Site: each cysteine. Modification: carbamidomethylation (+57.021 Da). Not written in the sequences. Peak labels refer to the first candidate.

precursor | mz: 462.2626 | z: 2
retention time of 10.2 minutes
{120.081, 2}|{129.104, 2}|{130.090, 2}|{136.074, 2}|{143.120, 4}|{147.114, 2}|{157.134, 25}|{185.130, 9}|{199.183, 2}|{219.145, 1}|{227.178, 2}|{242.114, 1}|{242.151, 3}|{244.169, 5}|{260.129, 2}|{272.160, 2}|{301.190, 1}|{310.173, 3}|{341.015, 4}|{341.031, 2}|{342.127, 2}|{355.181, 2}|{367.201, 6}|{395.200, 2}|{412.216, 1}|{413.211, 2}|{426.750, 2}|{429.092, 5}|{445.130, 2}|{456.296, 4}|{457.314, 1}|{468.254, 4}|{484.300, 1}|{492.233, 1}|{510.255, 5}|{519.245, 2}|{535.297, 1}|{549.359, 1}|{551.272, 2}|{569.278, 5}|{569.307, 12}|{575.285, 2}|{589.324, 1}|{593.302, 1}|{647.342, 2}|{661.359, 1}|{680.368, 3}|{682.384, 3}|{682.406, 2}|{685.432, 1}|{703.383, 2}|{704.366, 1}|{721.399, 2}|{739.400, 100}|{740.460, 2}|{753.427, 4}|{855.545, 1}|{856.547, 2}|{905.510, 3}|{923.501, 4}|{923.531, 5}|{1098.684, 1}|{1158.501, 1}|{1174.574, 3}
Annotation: 147.11 -> y1 +K, 310.17 -> y2 +Y, 367.20 -> y3 +G, 468.25 -> y4 +T, 569.31 -> y5 +T, 682.38 -> y6 +L, 739.40 -> y7 +G, 426.75 -> y8 2+ +I, 185.13 -> b2 +AI, 242.15 -> b3 +G, 129.10 -> y1-H2O, 721.40 -> y7-H2O, 157.13 -> a2, 923.53 -> parent, 272.16 -> GLT internal, 136.07 -> imm(Y)
ID: AIGLTTGYK
Probability correct: 0.99
Modifications: none
Formula: C42H70N10O13
Precursor mass error: -1.9 ppm
Matched intensity: 63%
Cleavages seen: 8 of 8
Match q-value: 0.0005
Measured neutral mass: 922.511 Da

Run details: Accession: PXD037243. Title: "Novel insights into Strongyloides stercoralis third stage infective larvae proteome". Sample species: Strongyloides stercoralis. Protease used: trypsin. The instrument used was TripleTOF 5600.